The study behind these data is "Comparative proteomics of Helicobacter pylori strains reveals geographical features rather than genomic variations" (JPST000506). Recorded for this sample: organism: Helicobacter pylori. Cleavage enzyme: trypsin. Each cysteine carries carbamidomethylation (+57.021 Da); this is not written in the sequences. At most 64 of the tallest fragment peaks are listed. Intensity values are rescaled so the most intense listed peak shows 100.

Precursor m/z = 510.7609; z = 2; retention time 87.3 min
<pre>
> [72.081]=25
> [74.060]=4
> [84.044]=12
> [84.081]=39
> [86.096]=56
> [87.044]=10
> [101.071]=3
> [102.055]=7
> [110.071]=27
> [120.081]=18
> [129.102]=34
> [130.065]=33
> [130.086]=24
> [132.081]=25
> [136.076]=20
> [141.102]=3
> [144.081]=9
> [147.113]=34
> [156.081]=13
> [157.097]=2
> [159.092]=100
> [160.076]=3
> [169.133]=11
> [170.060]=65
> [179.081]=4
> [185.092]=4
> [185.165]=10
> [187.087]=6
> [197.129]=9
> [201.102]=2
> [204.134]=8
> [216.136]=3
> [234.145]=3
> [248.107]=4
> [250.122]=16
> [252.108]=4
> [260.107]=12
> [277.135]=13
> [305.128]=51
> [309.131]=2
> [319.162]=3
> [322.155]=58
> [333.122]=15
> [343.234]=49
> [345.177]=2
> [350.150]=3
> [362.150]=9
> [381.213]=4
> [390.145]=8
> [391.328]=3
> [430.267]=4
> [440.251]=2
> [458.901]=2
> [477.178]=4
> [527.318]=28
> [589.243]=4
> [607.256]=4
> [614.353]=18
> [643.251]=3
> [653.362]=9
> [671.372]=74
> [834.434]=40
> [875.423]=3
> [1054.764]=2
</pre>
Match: WYGSPSPVK
P(correct): 99%
Not ruled out: none found
PTMs: none
Molecular formula: C49H69N11O13
Calculated monoisotopic mass: 1019.5076 Da
Intensity explained: 54%
Source protein: Isocitrate dehydrogenase [NADP] (icd, P56063)
Location: 143-151
Order not fixed by the main ion series: P7-V8
Peak identities: 147.113 [y1] | 343.234 [y3] | 430.267 [y4] | 527.318 [y5] | 614.353 [y6] | 671.372 [y7] | 834.434 [y8] | 350.150 [b2] | 129.102 [y1-H2O] | 130.086 [y1-NH3] | 653.362 [y7-H2O] | 322.155 [a2] | 157.097 [int. SP-CO] | 169.133 [int. PV-CO] | 185.092 [int. SP] | 197.129 [int. PV] | 381.213 [int. PSPV] | 72.081 [immonium V] | 84.081 [immonium K-NH3] | 136.076 [immonium Y] | 159.092 [immonium W]